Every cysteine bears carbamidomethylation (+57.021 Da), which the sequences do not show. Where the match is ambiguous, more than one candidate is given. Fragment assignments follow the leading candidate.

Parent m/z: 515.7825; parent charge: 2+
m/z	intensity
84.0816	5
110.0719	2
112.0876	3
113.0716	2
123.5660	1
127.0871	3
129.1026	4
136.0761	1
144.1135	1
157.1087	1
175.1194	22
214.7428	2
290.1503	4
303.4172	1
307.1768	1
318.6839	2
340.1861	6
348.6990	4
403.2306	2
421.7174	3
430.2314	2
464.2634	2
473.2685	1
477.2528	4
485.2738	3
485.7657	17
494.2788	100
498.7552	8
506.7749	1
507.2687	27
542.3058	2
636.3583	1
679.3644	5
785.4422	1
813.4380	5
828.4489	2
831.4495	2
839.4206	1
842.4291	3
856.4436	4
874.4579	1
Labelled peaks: immonium H (110.0719), immonium R-NH3 (112.0876), immonium Y (136.0761), a1 (144.1135), y1-H2O (157.1087), y1 (175.1194), a2 (307.1768), y5-NH3++ (340.1861), y5++ (348.6990), y3 (403.2306), y6-NH3++ (421.7174), y6++ (430.2314), prec-H2O++ (506.7749), prec-NH3++ (507.2687), y4-NH3 (542.3058), y5-NH3 (679.3644), a6 (828.4489), b6-NH3 (839.4206), y6-NH3 (842.4291), b6 (856.4436)
Best hit: K(carb)YHRVER (0.80); else (carb)-KYHRVER (0.10)
The site of the modification is ambiguous.
Measured neutral mass: 1029.550 Da

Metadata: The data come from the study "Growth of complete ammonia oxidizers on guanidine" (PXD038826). Species: Candidatus Nitrospira inopinata. Proteins were digested with trypsin. Fragmentation by HCD; spectra measured on Q Exactive HF.